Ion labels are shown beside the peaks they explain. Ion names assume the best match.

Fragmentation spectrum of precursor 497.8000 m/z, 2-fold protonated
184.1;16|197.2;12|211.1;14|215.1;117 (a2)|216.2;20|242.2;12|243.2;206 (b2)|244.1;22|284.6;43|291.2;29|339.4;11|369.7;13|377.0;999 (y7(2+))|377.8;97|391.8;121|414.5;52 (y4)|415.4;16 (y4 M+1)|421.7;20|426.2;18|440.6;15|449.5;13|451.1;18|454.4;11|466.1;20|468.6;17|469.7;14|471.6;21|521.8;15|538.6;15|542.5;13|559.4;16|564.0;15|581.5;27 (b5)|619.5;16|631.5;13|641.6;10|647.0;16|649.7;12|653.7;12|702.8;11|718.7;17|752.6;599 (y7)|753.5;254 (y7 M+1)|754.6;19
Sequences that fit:
#1 LEPLQGPLK [0.90]
Modifications: none
Error: -0.4 ppm
Share of listed intensity explained: 74%

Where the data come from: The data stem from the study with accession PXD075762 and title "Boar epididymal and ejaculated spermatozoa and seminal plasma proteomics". Sample source (organism): Sus scrofa domesticus. SDS protein extraction, SDS-PAGE (4-20%) cut into 20 bands, in-gel digestion, C18 zip-tip cleanup; nanoLC (PepMap C18 50 cm, 90 min gradient) on LTQ Orbitrap Velos, positive DDA top-20 CID. Sample conditions: strain: Pietrain; material: ejaculated spermatozoa; health: mature fertile; fraction: gel band 3; extract: SDS extraction, SDS-PAGE in-gel tryptic digest. Proteins were cut into peptides with trypsin. Spectra from LTQ Orbitrap Velos, fragmentation method CID. Expect fragment mass errors of up to 0.5 m/z.